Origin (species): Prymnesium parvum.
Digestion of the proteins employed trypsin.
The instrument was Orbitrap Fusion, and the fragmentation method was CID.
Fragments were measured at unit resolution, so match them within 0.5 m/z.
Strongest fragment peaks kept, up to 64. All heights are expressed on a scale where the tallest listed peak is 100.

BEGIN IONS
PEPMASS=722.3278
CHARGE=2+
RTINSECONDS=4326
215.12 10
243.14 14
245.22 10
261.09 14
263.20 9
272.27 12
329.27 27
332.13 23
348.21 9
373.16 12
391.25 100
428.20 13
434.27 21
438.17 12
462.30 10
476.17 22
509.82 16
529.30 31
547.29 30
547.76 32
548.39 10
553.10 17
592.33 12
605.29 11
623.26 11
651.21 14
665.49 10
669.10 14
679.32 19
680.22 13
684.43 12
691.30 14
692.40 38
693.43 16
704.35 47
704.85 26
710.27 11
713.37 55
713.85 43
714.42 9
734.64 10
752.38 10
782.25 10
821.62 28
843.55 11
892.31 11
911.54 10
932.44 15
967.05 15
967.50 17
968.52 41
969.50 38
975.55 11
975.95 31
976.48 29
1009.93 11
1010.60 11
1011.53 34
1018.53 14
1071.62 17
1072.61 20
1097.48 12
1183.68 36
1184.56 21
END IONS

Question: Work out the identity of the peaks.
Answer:
m/z 272.27: y(2)
m/z 329.27: y(3)
m/z 428.20: y(4)
m/z 529.30: y(5)
m/z 692.40: y(6)
m/z 968.52: y(8)
m/z 1183.68: y(11)
m/z 592.33: y(11)^2
m/z 261.09: b(2)
m/z 348.21: b(3)
m/z 476.17: b(5)
m/z 623.26: b(6)
m/z 752.38: b(7)
m/z 243.14: b(2)-H2O
m/z 605.29: b(6)-H2O
m/z 1097.48: b(10)-H2O
m/z 713.37: parent-H2O^2
m/z 693.43: y(6) M+1
m/z 1184.56: y(11) M+1

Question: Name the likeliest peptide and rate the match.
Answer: MESGAFEYTVGPR
How sure: secure

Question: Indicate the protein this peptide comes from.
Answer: MAGE domain-containing protein (AB1Y20_006420, A0AB34J4Q7), residues 211 to 223.